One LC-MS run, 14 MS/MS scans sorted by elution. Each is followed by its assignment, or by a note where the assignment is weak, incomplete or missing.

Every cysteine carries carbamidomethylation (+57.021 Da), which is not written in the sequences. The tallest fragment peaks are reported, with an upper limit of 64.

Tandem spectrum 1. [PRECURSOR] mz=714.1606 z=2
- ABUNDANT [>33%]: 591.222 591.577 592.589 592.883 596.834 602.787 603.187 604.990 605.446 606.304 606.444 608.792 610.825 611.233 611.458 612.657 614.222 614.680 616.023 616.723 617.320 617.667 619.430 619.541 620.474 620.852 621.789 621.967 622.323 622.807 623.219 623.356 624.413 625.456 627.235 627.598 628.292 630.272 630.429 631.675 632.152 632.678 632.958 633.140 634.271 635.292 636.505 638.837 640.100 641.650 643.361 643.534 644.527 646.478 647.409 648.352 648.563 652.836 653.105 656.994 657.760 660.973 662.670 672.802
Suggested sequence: unassigned

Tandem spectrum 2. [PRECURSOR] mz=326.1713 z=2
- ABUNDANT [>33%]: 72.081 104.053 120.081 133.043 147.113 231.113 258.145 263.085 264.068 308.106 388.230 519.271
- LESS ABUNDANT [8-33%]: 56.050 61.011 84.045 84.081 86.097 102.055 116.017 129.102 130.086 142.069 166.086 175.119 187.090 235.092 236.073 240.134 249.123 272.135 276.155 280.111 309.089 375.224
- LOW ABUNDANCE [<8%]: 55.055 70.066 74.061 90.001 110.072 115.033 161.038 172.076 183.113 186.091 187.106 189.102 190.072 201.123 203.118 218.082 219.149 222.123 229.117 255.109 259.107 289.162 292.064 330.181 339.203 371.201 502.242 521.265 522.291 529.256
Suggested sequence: unassigned

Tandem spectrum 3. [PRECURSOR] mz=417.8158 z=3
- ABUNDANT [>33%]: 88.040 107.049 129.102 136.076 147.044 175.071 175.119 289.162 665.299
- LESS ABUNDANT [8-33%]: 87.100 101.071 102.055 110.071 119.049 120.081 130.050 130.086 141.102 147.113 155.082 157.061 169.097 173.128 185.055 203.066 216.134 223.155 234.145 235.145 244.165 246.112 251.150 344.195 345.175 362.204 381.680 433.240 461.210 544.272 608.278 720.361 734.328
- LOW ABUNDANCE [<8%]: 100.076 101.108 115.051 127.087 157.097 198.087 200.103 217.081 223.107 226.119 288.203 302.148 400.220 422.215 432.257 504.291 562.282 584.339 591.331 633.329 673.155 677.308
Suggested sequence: unassigned

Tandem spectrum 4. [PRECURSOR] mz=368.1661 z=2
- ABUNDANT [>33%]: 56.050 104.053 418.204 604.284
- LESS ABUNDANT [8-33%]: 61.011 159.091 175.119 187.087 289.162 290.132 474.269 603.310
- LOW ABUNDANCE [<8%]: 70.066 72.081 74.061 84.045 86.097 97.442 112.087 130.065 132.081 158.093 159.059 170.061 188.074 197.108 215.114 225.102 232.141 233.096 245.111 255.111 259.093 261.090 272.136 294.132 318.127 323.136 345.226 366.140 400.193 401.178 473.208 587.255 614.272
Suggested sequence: STEEGGR (fair, 70%)
Matched peaks:
* 74.061 = imm(T)
* 84.045 = imm(E-H2O)
* 112.087 = imm(R-NH3)
* 158.093 = y1-NH3
* 175.119 = y1
* 215.114 = y2-NH3
* 232.141 = y2
* 272.136 = y3-NH3
* 289.162 = y3
* 290.132 = a3
* 318.127 = b3
* 400.193 = y4-H2O
* 401.178 = y4-NH3
* 418.204 = y4

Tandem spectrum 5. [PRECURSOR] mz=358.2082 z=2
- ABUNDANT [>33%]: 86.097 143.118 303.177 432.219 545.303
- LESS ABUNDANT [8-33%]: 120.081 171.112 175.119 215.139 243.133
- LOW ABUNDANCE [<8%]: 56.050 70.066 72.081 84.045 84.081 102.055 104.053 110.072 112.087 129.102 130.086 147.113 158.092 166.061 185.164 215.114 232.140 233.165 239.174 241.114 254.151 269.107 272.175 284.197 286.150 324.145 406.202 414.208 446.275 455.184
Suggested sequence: GLLEAGR (good, 85%)
Modified residues: none
Species: Mus musculus
Matched peaks:
* 84.045 = imm(E-H2O)
* 86.097 = imm(L/I)
* 102.055 = imm(E)
* 112.087 = imm(R-NH3)
* 143.118 = a2
* 158.092 = y1-NH3
* 171.112 = b2
* 175.119 = y1
* 215.114 = y2-NH3
* 215.139 = int LE-CO
* 232.140 = y2
* 243.133 = int LE
* 284.197 = b3
* 286.150 = y3-NH3
* 303.177 = y3
* 414.208 = y4-H2O
* 432.219 = y4
* 545.303 = y5

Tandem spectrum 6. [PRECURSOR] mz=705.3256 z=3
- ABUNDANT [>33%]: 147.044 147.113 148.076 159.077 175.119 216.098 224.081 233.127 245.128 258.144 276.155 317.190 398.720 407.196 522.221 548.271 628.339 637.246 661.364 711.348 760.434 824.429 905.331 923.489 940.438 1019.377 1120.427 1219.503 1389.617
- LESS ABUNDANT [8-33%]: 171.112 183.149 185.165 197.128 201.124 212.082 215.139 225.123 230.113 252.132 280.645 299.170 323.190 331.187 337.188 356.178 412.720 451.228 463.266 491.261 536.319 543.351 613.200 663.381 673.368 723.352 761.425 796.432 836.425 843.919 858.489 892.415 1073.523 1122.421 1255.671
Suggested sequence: unassigned

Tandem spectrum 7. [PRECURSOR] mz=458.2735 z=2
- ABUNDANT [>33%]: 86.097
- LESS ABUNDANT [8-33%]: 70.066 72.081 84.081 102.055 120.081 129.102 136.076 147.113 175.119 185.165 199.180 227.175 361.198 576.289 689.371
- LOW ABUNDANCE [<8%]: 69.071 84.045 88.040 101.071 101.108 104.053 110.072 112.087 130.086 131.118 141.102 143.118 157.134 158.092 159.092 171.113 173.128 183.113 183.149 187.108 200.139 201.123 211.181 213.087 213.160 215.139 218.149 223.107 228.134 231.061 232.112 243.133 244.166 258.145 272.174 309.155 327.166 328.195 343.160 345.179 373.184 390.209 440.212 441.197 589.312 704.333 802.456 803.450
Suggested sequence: LLLWSQR (good, 85%)
Modified residues: none
Species: Mus musculus
Matched peaks:
* 84.045 = imm(Q-NH3)
* 86.097 = imm(L/I)
* 101.071 = imm(Q)
* 112.087 = imm(R-NH3)
* 158.092 = y1-NH3
* 159.092 = imm(W)
* 175.119 = y1
* 199.180 = a2
* 227.175 = b2
* 373.184 = y3-NH3
* 390.209 = y3
* 576.289 = y4
* 689.371 = y5
* 802.456 = y6

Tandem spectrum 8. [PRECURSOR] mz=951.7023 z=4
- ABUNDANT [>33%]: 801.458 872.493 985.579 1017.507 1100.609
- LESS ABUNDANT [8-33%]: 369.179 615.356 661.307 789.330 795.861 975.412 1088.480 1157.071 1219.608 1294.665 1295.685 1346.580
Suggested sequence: unassigned

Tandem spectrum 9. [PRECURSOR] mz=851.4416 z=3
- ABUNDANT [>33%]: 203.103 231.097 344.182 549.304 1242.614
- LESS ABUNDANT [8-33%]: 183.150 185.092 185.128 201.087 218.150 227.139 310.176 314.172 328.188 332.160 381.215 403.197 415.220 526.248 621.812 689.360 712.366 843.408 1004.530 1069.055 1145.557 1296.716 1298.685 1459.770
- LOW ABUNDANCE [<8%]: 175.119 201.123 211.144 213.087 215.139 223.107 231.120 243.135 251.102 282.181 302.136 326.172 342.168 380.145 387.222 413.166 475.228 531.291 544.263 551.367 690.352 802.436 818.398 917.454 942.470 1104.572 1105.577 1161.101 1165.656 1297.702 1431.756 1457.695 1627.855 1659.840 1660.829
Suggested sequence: not identified

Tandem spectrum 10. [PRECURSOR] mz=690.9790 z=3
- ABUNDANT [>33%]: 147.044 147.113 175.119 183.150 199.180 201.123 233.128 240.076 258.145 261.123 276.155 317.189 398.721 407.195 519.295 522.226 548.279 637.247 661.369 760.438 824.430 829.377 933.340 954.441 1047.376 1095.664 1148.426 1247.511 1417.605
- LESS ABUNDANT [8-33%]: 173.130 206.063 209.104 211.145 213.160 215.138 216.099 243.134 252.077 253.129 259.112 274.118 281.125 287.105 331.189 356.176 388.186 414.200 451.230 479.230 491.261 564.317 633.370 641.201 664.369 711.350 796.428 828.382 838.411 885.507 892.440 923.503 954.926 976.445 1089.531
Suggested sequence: not identified

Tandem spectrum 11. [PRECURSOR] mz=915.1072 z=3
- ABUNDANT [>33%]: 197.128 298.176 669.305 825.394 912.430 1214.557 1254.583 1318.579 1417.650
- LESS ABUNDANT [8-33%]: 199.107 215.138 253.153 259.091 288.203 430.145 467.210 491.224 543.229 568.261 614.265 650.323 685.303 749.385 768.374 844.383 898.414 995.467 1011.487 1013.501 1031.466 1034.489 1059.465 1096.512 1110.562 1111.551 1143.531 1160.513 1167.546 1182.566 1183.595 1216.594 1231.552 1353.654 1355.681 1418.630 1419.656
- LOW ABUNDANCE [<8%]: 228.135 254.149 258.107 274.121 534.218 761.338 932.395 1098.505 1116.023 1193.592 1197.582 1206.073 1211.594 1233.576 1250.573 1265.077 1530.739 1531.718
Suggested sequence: none found

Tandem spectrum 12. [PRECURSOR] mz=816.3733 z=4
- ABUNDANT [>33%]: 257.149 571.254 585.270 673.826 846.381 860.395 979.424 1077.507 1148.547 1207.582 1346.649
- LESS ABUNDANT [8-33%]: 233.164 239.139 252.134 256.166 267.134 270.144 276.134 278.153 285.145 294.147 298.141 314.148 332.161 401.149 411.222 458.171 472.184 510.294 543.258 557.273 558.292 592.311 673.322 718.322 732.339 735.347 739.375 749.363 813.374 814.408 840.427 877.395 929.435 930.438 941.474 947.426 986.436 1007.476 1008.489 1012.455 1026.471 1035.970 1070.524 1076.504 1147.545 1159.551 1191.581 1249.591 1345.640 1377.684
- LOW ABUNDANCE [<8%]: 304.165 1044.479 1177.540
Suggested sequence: none found

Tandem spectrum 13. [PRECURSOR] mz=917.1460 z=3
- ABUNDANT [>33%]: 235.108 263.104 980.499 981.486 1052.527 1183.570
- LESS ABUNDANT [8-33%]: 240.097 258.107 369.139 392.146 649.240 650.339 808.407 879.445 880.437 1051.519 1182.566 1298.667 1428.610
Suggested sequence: unidentified

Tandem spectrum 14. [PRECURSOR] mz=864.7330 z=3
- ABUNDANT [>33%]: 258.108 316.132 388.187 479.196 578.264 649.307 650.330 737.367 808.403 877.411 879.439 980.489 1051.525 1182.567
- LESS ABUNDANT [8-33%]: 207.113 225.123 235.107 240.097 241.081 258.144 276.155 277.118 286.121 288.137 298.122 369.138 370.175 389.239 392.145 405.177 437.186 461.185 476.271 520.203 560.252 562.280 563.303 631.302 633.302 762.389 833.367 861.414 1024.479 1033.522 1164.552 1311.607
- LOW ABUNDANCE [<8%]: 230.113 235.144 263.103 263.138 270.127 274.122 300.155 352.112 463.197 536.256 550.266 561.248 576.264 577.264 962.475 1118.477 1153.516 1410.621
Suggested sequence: unidentified

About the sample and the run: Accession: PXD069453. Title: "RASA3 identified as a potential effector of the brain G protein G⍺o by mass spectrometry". The sample analysed here came from Mus musculus. The sample: material: whole brain lysate immunoprecipitate; treatment: control IgG IP; extract: gel plug in-gel tryptic digest. The digesting enzyme was trypsin. Which instrument? Q Exactive Plus.